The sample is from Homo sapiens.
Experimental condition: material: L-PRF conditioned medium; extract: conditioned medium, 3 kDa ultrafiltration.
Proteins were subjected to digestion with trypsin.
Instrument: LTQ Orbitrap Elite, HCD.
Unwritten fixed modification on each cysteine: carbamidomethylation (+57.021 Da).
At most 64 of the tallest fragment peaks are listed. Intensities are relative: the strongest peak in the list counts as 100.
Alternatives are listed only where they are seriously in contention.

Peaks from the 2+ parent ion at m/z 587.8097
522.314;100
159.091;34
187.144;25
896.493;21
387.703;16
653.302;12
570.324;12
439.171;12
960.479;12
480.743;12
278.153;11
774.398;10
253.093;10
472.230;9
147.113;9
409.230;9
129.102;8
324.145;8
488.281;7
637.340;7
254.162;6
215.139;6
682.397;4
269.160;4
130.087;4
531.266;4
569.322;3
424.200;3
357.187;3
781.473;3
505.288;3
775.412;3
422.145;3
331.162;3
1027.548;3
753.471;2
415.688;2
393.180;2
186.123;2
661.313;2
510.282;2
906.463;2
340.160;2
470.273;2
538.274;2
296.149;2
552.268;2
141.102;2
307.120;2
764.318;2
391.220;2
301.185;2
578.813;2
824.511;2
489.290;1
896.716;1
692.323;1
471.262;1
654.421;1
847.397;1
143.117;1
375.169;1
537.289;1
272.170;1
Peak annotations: 269.160 y2, 522.314 y4, 637.340 y5, 774.398 y6, 387.703 y6²⁺, 960.479 y7, 480.743 y7²⁺, 537.289 y8²⁺, 215.139 b2, 538.274 b4, 653.302 b5, 906.463 b7, 505.288 y4-NH3, 472.230 y7-NH3²⁺, 187.144 a2, 510.282 a4, 253.093 internal HD, 254.162 internal PR, 296.149 internal WH-CO, 324.145 internal WH, 391.220 internal PRH, 439.171 internal WHD, 159.091 immonium W
Peptide matches:
1. TLWHDPRHI - confident
Mods: none; Chemical formula: C54H79N17O13; Theoretical neutral mass: 1173.6043 Da; Precursor error: +0.4 ppm; Intensity explained: 66%; Backbone bonds with an ion: 6 of 8; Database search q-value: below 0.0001; Measured neutral mass: 1173.605 Da; Cleavage: one end was not made by the enzyme; Order not shown by the fragments: P6-R7, H8-I9